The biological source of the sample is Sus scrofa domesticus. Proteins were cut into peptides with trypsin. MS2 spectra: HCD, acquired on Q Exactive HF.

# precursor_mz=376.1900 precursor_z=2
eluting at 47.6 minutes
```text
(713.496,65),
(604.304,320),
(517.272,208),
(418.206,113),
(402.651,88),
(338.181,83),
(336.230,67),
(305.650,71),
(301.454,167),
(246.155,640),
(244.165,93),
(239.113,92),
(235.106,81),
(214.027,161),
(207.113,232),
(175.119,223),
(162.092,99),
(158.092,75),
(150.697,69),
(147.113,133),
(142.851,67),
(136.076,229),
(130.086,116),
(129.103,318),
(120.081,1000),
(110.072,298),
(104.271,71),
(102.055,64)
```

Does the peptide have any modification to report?
The answer is no.

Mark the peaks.
175.119: y1 +R, 246.155: y2 +A, 418.206: y4 +GD, 517.272: y5 +V, 604.304: y6 +S, 235.106: b2 +FS, 158.092: y1-NH3, 207.113: a2, 120.081: imm F

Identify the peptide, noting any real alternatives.
FSVGDAR
ID confidence: 0.99

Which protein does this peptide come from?
Tenascin (TNC, Q29116), residues 1635 to 1641; the same sequence is also encoded elsewhere (other genes: 11).